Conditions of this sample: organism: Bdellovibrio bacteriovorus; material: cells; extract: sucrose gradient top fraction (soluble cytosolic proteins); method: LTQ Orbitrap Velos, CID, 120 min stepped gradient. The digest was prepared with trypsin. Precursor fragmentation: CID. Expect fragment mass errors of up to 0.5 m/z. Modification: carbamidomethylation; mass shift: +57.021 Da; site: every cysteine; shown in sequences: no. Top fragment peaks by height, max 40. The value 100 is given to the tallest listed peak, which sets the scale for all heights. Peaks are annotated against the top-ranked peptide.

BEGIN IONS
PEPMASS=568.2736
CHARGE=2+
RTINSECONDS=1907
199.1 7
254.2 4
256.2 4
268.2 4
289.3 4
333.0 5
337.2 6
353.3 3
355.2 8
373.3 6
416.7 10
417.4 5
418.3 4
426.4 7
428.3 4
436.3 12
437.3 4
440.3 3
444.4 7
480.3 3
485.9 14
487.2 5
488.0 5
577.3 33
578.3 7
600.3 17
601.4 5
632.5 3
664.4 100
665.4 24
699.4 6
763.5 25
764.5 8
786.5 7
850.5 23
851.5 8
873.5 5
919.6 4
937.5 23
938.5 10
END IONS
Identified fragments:
* 480.3 = y4
* 577.3 = y5
* 289.3 = y5++
* 664.4 = y6
* 763.5 = y7
* 850.5 = y8
* 937.5 = y9
* 199.1 = b2
* 416.7 = y8-H2O++
* 919.6 = y9-H2O
* 268.2 = b3-H2O
* 355.2 = b4-H2O
* 444.4 = a5
* 578.3 = y5 iso1
* 665.4 = y6 iso1
* 764.5 = y7 iso1
* 851.5 = y8 iso1
* 938.5 = y9 iso1
Hits:
#1 TPSSVSPM[+15.9949]GTR, confident
Modifications: oxidation on M8 | Calculated mass: 1134.5339 Da | Explained intensity: 70% | Protein: Pkn protein (pkn, Q6MIK7) | Precursor neutral mass: 1134.533 Da